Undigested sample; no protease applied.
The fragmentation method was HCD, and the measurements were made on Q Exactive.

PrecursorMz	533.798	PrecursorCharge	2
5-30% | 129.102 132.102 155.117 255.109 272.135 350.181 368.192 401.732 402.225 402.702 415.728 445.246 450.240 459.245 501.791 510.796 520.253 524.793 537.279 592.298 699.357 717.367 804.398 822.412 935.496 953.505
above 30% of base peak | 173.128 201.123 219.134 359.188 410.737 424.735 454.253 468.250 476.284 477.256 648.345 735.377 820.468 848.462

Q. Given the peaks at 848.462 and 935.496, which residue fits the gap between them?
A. The gap is 87.034, which matches serine (S), residue mass 87.032.

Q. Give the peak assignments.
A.
132.102	y1
219.134	y2
476.284	y8^2+
272.135	b2
520.253	b4
648.345	b5
735.377	b6
368.192	b6^2+
848.462	b7
424.735	b7^2+
935.496	b8
468.250	b8^2+
201.123	y2-18
255.109	b2-17
717.367	b6-18
359.188	b6-18^2+
415.728	b7-18^2+
459.245	b8-18^2+
820.468	a7
524.793	precursor-18^2+

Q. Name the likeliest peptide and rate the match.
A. DRFTKSISI
Probability correct: 99%

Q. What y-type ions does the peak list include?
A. y1, y2 and y8.

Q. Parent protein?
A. Lanosterol synthase (LSS, P48449), residues 327 to 335.

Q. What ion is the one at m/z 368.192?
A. You are looking at b6^2+ at m/z 368.192, which corresponds to the first 6 residues (DRFTKS), charge 2+.